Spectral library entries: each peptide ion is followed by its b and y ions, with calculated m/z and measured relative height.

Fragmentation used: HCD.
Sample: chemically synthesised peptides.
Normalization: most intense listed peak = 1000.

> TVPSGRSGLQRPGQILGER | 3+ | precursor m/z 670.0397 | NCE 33
175.119:1000 = y1,201.123:482 = b2,361.183:47 = y3,435.246:141 = y8++,474.267:103 = y4,
513.296:36 = y9++,570.318:720 = b11++,587.351:62 = y5,598.331:544 = b6,662.378:147 = y12++,
705.894:299 = y13++,711.384:90 = b14++,715.410:53 = y6,767.926:64 = b15++,772.431:77 = y7,
812.456:46 = y15++,824.468:123 = b16++,852.979:134 = b17++,869.484:751 = y8,904.498:670 = y17++,
917.500:792 = b18++

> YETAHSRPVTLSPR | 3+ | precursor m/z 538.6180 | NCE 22
175.119:4 = y1,293.113:311 = b2,359.204:10 = y3,385.232:40 = y7++,394.161:66 = b3,
423.199:130 = b7++,463.283:30 = y8++,465.198:32 = b4,471.725:10 = b8++,506.799:259 = y9++,
571.783:14 = b10++,573.336:28 = y5,575.328:426 = y10++,602.257:67 = b5,610.847:227 = y11++,
628.325:15 = b11++,661.370:1000 = y12++,671.841:10 = b12++,689.289:17 = b6,725.892:102 = y13++,
769.457:48 = y7,845.390:16 = b7

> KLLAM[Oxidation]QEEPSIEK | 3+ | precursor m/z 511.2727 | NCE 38
147.113:183 = y1,213.657:3 = b4++,242.186:61 = b2,276.155:282 = y2,287.166:230 = y5++,
351.204:11 = b6++,355.270:184 = b3,389.239:154 = y3,415.726:17 = b7++,426.307:529 = b4,
476.271:241 = y4,480.238:8 = y8++,480.247:8 = b8++,553.755:4 = y9++,573.324:1000 = y5,
589.274:24 = y10++,701.401:99 = b6,702.358:138 = y12++,702.367:138 = y6,830.444:55 = b7,
831.409:79 = y7,959.468:34 = y8,959.487:34 = b8

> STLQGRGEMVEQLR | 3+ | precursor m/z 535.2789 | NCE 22
175.119:49 = y1,189.087:264 = b2,208.634:4 = y3++,273.156:13 = y4++,288.203:15 = y2,
302.171:31 = b3,322.180:28 = b6++,322.690:65 = y5++,350.690:21 = b7++,388.210:37 = y6++,
415.212:70 = b8++,416.262:55 = y3,430.230:54 = b4,480.732:65 = b9++,481.242:32 = y8++,
487.251:6 = b5,530.266:65 = b10++,545.304:220 = y4,559.293:14 = y9++,587.803:535 = y10++,
594.788:18 = b11++,644.373:182 = y5,651.833:836 = y11++,700.374:37 = b7,708.375:1000 = y12++,
715.359:8 = b13++,758.899:33 = y13++,775.413:47 = y6,829.416:84 = b8,904.456:3 = y7,
960.457:43 = b9,961.477:32 = y8,1059.525:8 = b10

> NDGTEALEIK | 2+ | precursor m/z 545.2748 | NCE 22
147.113:173 = y1,230.077:1000 = b2,260.197:234 = y2,287.099:111 = b3,351.705:2 = y6++,
388.146:225 = b4,389.239:194 = y3,402.229:21 = y7++,430.740:16 = y8++,488.253:76 = y9++,
502.324:153 = y4,517.189:49 = b5,573.361:288 = y5,588.226:29 = b6,701.310:34 = b7,
702.403:442 = y6,803.451:189 = y7,830.353:42 = b8,860.472:846 = y8,943.437:30 = b9,
975.499:115 = y9

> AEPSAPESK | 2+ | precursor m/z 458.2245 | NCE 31
147.113:165 = y1,201.087:248 = b2,234.145:281 = y2,358.185:1000 = y7++,460.240:458 = y4,
531.277:96 = y5,618.309:503 = y6,715.362:602 = y7

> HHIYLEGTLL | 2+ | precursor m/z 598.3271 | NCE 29
132.102:366 = y1,245.186:555 = y2,275.125:295 = b2,332.682:104 = b5++,388.209:306 = b3,
397.203:375 = b6++,425.714:341 = b7++,476.238:258 = b8++,551.273:323 = b4,664.357:478 = b5,
793.399:488 = b6,850.421:417 = b7,951.468:1000 = b8,1064.552:156 = b9